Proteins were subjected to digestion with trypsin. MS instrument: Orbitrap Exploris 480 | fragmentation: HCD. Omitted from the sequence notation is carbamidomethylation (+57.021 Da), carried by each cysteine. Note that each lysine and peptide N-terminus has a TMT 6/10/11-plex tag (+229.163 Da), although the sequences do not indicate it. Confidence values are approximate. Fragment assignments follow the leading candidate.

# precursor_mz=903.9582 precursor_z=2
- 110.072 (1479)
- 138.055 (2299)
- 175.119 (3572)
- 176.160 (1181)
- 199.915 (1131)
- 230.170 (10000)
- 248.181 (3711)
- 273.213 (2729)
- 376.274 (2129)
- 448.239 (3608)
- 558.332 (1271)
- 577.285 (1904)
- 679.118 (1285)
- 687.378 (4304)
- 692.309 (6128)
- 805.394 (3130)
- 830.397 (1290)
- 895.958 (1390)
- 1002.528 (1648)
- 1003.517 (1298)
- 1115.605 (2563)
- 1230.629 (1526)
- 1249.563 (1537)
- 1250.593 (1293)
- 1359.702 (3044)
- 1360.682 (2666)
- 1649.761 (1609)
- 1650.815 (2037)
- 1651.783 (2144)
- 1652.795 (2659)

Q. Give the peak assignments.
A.
230.170	intact tag
692.309	b3
687.378	y6
448.239	b1
175.119	y1
805.394	b4
1115.605	y10
577.285	b2
1002.528	y9
1249.563	b8
1230.629	y11
558.332	y5

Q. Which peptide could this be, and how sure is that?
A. W[+31.9898]EDILSDEVNVAR, probability 0.90

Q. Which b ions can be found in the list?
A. b1, b2, b3, b4 and b8.

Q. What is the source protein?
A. Cartilage acidic protein 1 (CRTAC1, Q9NQ79), residues 157 to 169.